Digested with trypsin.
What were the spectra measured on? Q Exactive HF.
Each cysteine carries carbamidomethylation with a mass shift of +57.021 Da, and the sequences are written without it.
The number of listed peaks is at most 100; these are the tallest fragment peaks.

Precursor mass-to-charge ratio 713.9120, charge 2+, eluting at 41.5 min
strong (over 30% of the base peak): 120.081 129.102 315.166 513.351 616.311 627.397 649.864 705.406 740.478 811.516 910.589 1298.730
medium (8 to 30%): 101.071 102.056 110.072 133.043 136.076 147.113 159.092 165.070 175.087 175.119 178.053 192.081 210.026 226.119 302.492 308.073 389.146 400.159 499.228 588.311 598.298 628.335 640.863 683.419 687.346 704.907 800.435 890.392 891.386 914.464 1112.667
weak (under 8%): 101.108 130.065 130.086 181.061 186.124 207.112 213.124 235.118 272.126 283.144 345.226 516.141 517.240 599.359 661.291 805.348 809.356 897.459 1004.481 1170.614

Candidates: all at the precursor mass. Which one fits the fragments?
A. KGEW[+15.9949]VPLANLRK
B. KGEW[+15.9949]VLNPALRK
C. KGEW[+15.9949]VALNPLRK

C, i.e. KGEW[+15.9949]VALNPLRK.

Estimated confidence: 90%
Fragment ions: a1 = 101.108; imm E = 102.056; y1-H2O = 129.102; y1-NH3 = 130.086; y1 = 147.113; imm W = 159.092; b2 = 186.124; b3 = 315.166; int(GEW[+15.9949]) = 389.146; b4-H2O = 499.228; y4 = 513.351; b4 = 517.240; a5 = 588.311; b5-H2O = 598.298; b5 = 616.311; y5 = 627.397; b11++ = 640.863; y11++ = 649.864; b6 = 687.346; precursor-H2O++ = 704.907; precursor-NH3++ = 705.406; y6 = 740.478; b7 = 800.435; y7 = 811.516; b8-NH3 = 897.459; y8 = 910.589; b8 = 914.464; y9 = 1112.667; y11 = 1298.730